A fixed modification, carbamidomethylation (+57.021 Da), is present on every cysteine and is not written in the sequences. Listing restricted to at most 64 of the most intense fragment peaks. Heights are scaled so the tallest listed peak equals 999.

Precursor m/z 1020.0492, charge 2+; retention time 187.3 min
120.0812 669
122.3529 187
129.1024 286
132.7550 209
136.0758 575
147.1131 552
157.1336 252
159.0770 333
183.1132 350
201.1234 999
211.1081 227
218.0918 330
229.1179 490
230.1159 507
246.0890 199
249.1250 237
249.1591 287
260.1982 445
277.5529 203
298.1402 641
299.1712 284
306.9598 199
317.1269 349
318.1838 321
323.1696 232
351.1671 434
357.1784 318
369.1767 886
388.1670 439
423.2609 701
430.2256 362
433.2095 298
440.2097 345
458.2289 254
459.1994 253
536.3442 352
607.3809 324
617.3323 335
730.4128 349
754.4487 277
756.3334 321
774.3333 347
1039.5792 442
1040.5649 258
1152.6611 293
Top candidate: EVSAAMNAILADVFALYLK, confident
Modifications: none
Chemical formula: C94H151N21O27S
Theoretical neutral mass: 2038.0809 Da
Error: +1.4 ppm
Explained intensity: 69%
Bonds covered: 11 of 18
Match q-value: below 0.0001
From protein: Ferritin-like protein (PMI1804, B4EZH1)
Protein positions: 35-53
Organism: Proteus mirabilis
Fragment ions: 120.08 = immonium F; 129.10 = y1-H2O+; 136.08 = immonium Y; 147.11 = y1+; 159.08 = internal SA; 201.12 = a2+; 211.11 = b2-H2O+; 229.12 = b2+; 246.09 = internal MN; 260.20 = y2+; 298.14 = b3-H2O+; 299.17 = internal NAI; 317.13 = internal AMN; 318.18 = internal VFA; 369.18 = b4-H2O+; 388.17 = internal AAMN; 423.26 = y3+; 433.21 = internal ADVF; 440.21 = b5-H2O+; 458.23 = b5+; 536.34 = y4+; 607.38 = y5+; 754.45 = y6+; 756.33 = b8-H2O+; 774.33 = b8+; 1039.58 = y9+; 1152.66 = y10+

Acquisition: The study's record names Candida albicans and Proteus mirabilis HI4320. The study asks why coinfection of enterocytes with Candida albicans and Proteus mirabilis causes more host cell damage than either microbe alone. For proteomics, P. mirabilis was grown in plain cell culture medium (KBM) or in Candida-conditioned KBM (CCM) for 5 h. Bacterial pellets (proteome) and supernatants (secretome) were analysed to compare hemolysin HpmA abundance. Experimental condition: strain: HI4320; medium: KBM cell culture medium; treatment: none (unconditioned medium); time: 5 h. The digestion used trypsin. Mass spectrometer: Q Exactive HF.